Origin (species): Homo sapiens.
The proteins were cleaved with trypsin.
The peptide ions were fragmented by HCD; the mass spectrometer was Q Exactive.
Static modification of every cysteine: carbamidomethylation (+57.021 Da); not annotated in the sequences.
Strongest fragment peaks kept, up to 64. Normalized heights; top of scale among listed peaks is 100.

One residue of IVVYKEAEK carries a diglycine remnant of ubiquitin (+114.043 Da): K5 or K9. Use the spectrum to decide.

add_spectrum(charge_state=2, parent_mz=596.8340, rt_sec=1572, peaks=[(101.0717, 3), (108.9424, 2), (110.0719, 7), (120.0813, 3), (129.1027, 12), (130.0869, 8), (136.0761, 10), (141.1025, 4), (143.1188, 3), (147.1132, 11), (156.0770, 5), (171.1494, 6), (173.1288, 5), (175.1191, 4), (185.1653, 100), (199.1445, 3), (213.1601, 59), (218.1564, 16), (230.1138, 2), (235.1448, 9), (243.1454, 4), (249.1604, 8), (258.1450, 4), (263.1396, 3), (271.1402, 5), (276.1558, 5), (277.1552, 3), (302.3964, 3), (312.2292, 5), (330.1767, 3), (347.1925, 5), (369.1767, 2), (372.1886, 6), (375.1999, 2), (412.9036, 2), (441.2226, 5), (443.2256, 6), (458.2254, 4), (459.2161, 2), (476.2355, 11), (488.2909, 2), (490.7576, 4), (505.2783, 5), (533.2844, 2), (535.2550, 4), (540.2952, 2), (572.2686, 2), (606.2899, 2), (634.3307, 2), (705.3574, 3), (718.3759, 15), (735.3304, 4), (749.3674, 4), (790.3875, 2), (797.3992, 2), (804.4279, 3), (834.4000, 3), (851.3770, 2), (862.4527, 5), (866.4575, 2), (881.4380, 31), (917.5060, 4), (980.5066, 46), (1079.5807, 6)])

So it is K5: IVVYK(+114.04)EAEK. The site that agrees with y1+ at 147.1132, y2+ at 276.1558 and y4+ at 476.2355 is K5 and not K9.

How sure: 99%
Annotated peaks:
185.1653 → a2+
213.1601 → b2+
980.5066 → y7+
881.4380 → y6+
718.3759 → y5+
129.1027 → y1-H2O+
476.2355 → y4+
147.1132 → y1+
136.0761 → Y immonium
235.1448 → int(VY-CO)
130.0869 → y1-NH3+
372.1886 → int(K(+114.04)E)
1079.5807 → y8+
171.1494 → int(VV-CO)
443.2256 → int(K(+114.04)EA)
276.1558 → y2+
347.1925 → y3+
505.2783 → int(VYK(+114.04))
312.2292 → b3+
441.2226 → y6++
917.5060 → b7+
458.2254 → y4-H2O+
535.2550 → int(YK(+114.04)E)
258.1450 → y2-H2O+
490.7576 → y7++
199.1445 → int(VV)
263.1396 → int(VY)
572.2686 → int(K(+114.04)EAE)
606.2899 → int(YK(+114.04)EA)
540.2952 → y8++